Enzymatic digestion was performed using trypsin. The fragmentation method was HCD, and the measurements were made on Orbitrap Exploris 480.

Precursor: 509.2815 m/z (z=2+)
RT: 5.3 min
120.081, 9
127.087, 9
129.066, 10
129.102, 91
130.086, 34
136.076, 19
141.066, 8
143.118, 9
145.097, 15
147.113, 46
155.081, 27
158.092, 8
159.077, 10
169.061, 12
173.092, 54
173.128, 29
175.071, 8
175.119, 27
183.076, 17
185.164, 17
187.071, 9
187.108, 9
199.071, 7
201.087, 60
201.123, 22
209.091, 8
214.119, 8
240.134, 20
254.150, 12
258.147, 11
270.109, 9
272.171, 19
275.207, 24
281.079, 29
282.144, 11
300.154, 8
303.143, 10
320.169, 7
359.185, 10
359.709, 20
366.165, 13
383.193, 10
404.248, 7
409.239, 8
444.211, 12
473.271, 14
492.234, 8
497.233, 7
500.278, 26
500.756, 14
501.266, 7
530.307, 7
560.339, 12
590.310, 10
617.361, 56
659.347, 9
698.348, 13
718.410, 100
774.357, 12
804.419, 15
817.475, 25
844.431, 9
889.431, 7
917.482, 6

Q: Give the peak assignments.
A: 147.113 is y1, 275.207 is y2, 404.248 is y3, 560.339 is y5, 617.361 is y6, 718.410 is y7, 359.709 is y7²⁺, 817.475 is y8, 409.239 is y8²⁺, 201.087 is b2, 300.154 is b3, 129.102 is y1-H2O, 130.086 is y1-NH3, 183.076 is b2-H2O, 282.144 is b3-H2O, 383.193 is b4-H2O, 497.233 is b6-H2O, 173.092 is a2, 500.278 is parent-H2O²⁺, 141.066 is int TG-H2O, 159.077 is int TG, 173.128 is int VT-CO, 201.123 is int VT, 214.119 is int GGV, 240.134 is int EK-H2O, 258.147 is int EK

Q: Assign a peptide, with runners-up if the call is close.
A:
- EAVTGGVEKK (very high, 99%)

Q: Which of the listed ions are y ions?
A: y1, y2, y3, y5, y6, y7 and y8.

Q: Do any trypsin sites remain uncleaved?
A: Cleavage did not occur after K9; the total is 1.